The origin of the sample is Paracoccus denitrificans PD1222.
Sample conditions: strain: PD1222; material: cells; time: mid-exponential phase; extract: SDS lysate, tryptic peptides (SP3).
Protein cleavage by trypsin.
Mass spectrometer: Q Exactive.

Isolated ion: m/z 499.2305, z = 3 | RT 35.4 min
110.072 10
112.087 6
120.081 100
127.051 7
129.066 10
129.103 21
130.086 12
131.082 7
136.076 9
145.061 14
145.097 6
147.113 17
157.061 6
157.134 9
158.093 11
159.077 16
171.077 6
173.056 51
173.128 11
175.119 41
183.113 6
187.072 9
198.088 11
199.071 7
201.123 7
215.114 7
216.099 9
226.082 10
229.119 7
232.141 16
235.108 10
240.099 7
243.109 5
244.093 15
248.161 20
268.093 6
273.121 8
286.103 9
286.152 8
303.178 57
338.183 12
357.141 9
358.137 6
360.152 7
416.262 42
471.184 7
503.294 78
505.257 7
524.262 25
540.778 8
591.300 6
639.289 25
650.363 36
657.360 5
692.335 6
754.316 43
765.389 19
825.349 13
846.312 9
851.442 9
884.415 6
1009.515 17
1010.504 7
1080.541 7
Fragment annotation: 175.119 [y1]; 232.141 [y2]; 303.178 [y3]; 416.262 [y4]; 503.294 [y5]; 650.363 [y6]; 765.389 [y7]; 159.077 [b2]; 273.121 [b3]; 360.152 [b4]; 158.093 [y1-17]; 215.114 [y2-17]; 286.152 [y3-17]; 471.184 [b5-18]; 131.082 [a2]; 129.066 [int AG]; 173.128 [int SL-28]; 183.113 [int SL-18]; 201.123 [int SL]; 216.099 [int EN-28]; 226.082 [int EN-18]; 235.108 [int FS]; 243.109 [int NQ]; 244.093 [int EN]; 358.137 [int NQD]; 112.087 [Imm-R-17]; 120.081 [Imm-F]
Likeliest peptide: TGNSENQDFSLAGR (prob. 0.99)
Error: -0.2 ppm; Intensity explained: 55%; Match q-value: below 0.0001; Species: Paracoccus denitrificans; Precursor neutral mass: 1494.670 Da; Order taken from the database: T1-G2, E5-Q7